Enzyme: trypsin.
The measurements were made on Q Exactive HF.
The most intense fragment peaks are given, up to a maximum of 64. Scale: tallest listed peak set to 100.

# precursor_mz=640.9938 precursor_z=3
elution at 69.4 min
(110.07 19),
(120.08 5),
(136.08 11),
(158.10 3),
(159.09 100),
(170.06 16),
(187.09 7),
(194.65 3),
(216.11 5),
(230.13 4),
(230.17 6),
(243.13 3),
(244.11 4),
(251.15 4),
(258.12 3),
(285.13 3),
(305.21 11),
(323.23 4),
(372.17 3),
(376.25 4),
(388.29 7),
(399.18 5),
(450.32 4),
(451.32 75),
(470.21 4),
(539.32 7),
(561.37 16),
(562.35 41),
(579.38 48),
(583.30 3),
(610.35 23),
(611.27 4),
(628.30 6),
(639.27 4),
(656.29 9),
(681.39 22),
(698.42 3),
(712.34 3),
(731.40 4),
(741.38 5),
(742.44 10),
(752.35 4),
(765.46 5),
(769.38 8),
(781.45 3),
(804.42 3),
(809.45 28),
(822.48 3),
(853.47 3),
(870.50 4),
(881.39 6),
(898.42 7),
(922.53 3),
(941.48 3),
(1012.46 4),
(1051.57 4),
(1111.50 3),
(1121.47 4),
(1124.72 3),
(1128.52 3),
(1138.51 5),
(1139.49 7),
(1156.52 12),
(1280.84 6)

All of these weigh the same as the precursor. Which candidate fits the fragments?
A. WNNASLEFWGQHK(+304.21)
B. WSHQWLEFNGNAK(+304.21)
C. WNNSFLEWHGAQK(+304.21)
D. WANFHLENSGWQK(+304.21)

Answer: D
A count of matched b and y ions gives 1 for A, 1 for B, 2 for C and 11 for D.

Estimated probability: 99%
Fragment assignments: immonium H at 110.07, immonium F at 120.08, immonium W at 159.09, int. GW-CO at 216.11, a2 at 230.13, int. LE at 243.13, int. GW at 244.11, int. HL at 251.15, b2 at 258.12, int. FH at 285.13, tag ion at 305.21, b3 at 372.17, int. NFH at 399.18, y1 at 451.32, int. ANFH at 470.21, y2-H2O at 561.37, y2-NH3 at 562.35, y2 at 579.38, a5 at 628.30, b5-NH3 at 639.27, b5 at 656.29, a6 at 741.38, b6-NH3 at 752.35, y3 at 765.46, b6 at 769.38, y4 at 822.48, b7-NH3 at 881.39, b7 at 898.42, b8 at 1012.46, a10 at 1128.52, b10-H2O at 1138.51, b10-NH3 at 1139.49, b10 at 1156.52